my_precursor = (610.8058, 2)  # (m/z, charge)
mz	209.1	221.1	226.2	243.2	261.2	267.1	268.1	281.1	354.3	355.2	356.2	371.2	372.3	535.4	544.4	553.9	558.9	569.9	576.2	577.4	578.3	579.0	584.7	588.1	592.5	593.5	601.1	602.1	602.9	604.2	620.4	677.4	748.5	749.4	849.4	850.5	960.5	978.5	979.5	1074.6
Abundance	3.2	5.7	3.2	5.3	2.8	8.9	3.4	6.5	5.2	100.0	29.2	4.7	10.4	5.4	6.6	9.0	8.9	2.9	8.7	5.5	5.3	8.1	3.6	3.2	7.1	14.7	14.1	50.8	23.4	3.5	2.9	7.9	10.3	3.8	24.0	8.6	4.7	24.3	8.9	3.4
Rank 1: NKETAAAC[Carbamidomethyl]VEK [confident]
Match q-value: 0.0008; Organism: Homo sapiens; Measured neutral mass: 1219.597 Da; Specificity: one end was not made by the enzyme; Residues whose order the peaks leave open: C8-E10
Peak labels: 226.2 -> b2-17 | 243.2 -> b2 | 354.3 -> b3-18 | 355.2 -> b3-17 | 356.2 -> b3-17 isotope | 372.3 -> b3 | 535.4 -> y4 | 544.4 -> b5 | 553.9 -> y10^2+ | 602.1 -> precursor-18^2+ | 677.4 -> y6 | 748.5 -> y7 | 749.4 -> y7 isotope | 849.4 -> y8 | 850.5 -> y8 isotope | 960.5 -> y9-18 | 978.5 -> y9 | 979.5 -> y9 isotope | 1074.6 -> b10

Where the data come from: Sample origin: Homo sapiens. Calu-3 lung epithelial cells were grown submerged (non-polarized) or at air-liquid interface (polarized) and profiled by label-free proteomics. The study asks which pathways differ between the two culture conditions and how polarization affects SARS-CoV-2 susceptibility. Protein digestion was performed with trypsin. Spectra were recorded on LTQ Orbitrap Velos using CID fragmentation. Expect fragment mass errors of up to 0.5 m/z.